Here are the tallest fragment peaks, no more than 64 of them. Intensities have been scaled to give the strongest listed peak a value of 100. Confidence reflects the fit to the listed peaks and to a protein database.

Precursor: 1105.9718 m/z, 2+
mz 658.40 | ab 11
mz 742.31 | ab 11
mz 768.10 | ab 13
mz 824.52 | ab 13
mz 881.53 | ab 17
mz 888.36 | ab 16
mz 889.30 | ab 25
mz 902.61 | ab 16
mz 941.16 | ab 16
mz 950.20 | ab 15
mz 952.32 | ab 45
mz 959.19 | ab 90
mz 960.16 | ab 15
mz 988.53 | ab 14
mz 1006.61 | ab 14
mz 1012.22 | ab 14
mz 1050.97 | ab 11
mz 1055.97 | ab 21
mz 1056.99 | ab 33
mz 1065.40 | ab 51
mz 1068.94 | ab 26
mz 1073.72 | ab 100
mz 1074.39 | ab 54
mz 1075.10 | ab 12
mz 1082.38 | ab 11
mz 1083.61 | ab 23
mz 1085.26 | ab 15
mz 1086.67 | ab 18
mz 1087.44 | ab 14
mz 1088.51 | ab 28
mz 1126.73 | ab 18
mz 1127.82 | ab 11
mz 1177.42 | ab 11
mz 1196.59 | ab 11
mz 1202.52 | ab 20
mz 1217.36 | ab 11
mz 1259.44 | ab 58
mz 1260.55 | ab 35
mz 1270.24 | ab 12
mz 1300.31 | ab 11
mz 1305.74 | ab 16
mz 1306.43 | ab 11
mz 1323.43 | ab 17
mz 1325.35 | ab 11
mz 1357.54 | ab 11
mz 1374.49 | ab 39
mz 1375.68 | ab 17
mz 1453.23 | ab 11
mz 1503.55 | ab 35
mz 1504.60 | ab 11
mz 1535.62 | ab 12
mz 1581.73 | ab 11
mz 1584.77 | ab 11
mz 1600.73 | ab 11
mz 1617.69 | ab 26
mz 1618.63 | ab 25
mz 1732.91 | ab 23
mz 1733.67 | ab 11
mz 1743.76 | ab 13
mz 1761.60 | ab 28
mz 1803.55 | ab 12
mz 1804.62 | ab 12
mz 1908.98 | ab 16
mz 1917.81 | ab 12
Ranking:
* FM[Oxidation]LADNEDGENAM[Oxidation]QYFGVK, probability 99%
Modified residues: oxidation on M2 and oxidation on M13
Chemical formula: C95H139N23O34S2
Calculated mass: 2209.9296 Da
Precursor mass error: -0.3 ppm
Cleavages seen: 9 of 18
Protein: Protein disulfide-isomerase (KP509_01G011100, A0A8T2VI33)
Location: 305-323
Protein's organism: Ceratopteris richardii
Measured neutral mass: 2209.929 Da
Stretches of unproven order: F1-M2, A4-D5, E10-A12, M13-Y15, F16-K19
What each peak is: y7 (888.36), y16++ (902.61), b8 (952.32), y17++ (959.19), y10 (1202.52), y11 (1259.44), y11 M+1 (1260.55), b12-NH3 (1306.43), b12 (1323.43), y12-NH3 (1357.54), y12 (1374.49), y12 M+1 (1375.68), y13 (1503.55), y13 M+1 (1504.60), y14 (1617.69), y14 M+1 (1618.63), b15 (1761.60), y16 (1803.55), y16 M+1 (1804.62)

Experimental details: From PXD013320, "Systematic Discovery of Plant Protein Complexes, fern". In terms of species, the sample is from Ceratopteris richardii. Experimental condition: run type: fraction series; material: frond extract; extract: native extract, size exclusion chromatography. Proteins were cut into peptides with trypsin. Measured on Orbitrap Fusion. Fragment tolerance: 0.5 m/z.